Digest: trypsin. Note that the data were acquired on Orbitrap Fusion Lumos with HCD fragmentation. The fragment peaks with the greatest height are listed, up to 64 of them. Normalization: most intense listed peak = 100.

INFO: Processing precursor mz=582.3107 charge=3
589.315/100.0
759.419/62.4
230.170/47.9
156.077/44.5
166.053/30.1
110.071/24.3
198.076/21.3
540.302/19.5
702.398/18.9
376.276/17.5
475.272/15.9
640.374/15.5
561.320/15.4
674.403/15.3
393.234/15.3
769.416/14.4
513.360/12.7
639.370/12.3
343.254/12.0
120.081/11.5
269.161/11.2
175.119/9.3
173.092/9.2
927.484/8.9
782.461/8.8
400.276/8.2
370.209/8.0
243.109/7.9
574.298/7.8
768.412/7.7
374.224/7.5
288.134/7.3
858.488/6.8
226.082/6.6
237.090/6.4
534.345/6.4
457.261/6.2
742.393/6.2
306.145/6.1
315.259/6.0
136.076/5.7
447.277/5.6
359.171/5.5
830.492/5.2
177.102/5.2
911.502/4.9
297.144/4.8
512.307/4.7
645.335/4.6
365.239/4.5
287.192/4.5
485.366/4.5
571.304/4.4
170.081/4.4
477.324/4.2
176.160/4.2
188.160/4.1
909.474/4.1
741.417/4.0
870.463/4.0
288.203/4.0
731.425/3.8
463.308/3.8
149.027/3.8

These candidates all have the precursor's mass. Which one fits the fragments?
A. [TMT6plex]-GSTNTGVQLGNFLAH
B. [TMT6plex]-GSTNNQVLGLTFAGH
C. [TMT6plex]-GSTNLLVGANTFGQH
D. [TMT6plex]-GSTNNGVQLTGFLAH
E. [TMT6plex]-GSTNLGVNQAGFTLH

E, which is [TMT6plex]-GSTNLGVNQAGFTLH. Matched b and y ions per candidate: 5 for A, 6 for B, 6 for C, 6 for D and 12 for E.

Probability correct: 99%
Ions assigned:
110.07,imm(H)
120.08,imm(F)
156.08,y1
230.17,tag ion
243.11,int(NQ)
269.16,y2
287.19,b1
288.13,int(GFT-H2O)
306.15,int(GFT)
370.21,y3
374.22,b2
447.28,a3
457.26,b3-H2O
475.27,b3
561.32,a4
571.30,b4-H2O
574.30,y5
589.32,b4
645.34,y6
674.40,a5
702.40,b5
731.43,a6
742.39,b6-NH3
759.42,b6
830.49,a7
858.49,b7